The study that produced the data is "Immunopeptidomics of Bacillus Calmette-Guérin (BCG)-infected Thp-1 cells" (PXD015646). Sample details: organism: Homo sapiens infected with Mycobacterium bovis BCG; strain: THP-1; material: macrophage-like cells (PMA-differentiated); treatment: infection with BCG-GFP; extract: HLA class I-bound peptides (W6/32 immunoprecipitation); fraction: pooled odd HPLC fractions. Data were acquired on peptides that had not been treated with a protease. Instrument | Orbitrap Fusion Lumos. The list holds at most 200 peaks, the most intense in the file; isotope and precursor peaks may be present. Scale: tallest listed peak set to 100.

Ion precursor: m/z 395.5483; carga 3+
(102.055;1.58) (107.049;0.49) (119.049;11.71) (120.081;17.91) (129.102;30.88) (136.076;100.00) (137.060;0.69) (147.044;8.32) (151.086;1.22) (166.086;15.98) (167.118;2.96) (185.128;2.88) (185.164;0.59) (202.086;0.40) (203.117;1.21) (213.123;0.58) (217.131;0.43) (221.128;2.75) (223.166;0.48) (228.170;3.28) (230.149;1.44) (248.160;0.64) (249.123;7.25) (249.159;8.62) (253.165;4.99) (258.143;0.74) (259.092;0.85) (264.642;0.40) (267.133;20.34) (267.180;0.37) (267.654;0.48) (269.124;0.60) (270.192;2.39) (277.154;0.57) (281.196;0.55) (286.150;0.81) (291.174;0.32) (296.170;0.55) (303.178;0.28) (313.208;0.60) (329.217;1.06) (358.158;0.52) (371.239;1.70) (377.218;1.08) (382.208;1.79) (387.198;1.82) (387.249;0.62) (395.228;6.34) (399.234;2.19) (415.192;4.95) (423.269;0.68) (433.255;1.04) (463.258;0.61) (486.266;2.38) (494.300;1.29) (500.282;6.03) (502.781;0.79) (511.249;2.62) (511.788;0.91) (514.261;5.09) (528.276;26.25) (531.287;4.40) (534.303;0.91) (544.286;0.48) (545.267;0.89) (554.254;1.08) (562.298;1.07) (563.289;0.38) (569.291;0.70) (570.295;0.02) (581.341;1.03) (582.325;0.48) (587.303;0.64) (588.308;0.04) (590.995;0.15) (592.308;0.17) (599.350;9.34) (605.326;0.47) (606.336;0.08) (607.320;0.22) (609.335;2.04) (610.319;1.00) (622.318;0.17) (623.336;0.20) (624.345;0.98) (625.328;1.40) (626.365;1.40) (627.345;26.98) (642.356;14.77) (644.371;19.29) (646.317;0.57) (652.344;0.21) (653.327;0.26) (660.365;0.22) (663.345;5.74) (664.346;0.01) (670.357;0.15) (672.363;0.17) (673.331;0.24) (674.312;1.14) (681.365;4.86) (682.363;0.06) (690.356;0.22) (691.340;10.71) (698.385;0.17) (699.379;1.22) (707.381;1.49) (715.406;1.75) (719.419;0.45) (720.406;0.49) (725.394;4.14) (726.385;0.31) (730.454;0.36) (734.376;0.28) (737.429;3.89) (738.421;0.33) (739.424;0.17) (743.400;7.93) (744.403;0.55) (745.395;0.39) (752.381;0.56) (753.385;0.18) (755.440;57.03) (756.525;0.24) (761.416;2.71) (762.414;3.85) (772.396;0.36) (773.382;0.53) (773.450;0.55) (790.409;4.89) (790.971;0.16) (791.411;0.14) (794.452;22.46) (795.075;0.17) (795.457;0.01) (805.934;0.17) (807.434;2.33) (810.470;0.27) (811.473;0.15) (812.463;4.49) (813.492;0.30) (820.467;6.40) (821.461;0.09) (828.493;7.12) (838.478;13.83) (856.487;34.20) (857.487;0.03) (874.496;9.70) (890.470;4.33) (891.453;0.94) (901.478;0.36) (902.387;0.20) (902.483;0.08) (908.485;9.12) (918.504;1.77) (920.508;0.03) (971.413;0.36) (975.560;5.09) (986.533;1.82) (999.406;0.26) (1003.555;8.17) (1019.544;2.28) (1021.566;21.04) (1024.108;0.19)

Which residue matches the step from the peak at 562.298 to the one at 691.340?
The gap equals 129.042 and corresponds to glutamate (E), which has a residue mass of 129.043.

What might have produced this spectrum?
1) YLREEVKTF: almost certain, 99%

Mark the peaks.
102.055 (Imm-E) | 120.081 (Imm-F) | 136.076 (Imm-Y) | 166.086 (y1) | 217.131 (b3++) | 249.123 (y2-H2O) | 249.159 (a2) | 267.133 (y2) | 277.154 (b2) | 329.217 (int(VKT)) | 358.158 (int(EEV)) | 377.218 (y3-H2O) | 387.198 (b6-NH3++) | 399.234 (int(LRE)) | 415.192 (int(REE)) | 433.255 (b3) | 494.300 (y4) | 514.261 (int(REEV)) | 528.276 (int(LREE)) | 534.303 (a4) | 544.286 (b4-H2O) | 545.267 (b4-NH3) | 562.298 (b4) | 605.326 (y5-H2O) | 623.336 (y5) | 663.345 (a5) | 664.346 (a5 M+1) | 673.331 (b5-H2O) | 674.312 (b5-NH3) | 691.340 (b5) | 734.376 (y6-H2O) | 752.381 (y6) | 753.385 (y6 M+1) | 762.414 (a6) | 772.396 (b6-H2O) | 773.382 (b6-NH3) | 790.409 (b6) | 791.411 (b6 M+1) | 890.470 (y7-H2O) | 891.453 (y7-NH3) | 901.478 (b7-NH3) | 902.483 (b7-NH3 M+1) | 908.485 (y7) | 918.504 (b7) | 1003.555 (y8-H2O) | 1019.544 (b8) | 1021.566 (y8)

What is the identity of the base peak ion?
m/z 136.076 is Imm-Y: the immonium ion of tyrosine.

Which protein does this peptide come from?
La-related protein 4B (LARP4B, Q92615, Homo sapiens), residues 291 to 299 (not unique: other genes encoding it, 1).